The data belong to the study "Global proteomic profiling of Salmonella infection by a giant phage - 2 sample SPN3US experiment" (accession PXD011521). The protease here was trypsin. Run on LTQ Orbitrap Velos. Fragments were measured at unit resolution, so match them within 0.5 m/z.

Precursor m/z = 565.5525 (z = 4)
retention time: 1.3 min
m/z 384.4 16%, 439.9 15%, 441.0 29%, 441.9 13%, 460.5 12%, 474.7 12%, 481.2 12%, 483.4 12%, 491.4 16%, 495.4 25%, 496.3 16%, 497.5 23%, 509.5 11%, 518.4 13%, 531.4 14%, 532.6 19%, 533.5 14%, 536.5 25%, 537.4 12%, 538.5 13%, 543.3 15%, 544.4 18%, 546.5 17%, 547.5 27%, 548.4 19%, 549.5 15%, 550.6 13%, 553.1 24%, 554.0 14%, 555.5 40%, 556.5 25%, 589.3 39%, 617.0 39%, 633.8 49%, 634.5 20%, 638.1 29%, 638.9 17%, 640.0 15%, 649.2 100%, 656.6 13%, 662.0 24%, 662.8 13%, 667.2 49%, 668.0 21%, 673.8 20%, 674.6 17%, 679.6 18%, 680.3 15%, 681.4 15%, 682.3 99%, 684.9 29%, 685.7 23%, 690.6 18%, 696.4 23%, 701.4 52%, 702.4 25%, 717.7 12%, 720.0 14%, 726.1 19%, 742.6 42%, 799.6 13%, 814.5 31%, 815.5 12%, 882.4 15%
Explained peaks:
696.4 y6
882.4 y8 +GQ[Deamidated]
633.8 y12^2+
690.6 y13^2+ +I
726.1 y14^2+ +A
799.6 y15^2+ +F
617.0 y17^3+ +HI
649.2 y18^3+ +P
682.3 y19^3+ +V
497.5 b9^2+
Top hit: TNVPHIFAIGDIVGQ[Deamidated]PMLAHK
Certainty: probable, 90%
Close rivals: none in contention
PTMs: deamidation on Q15
Matched intensity: 27%
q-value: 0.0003
Residues whose order the peaks leave open: T1-N2, H5-I6, G10-V13, G14-Q15, P16-K21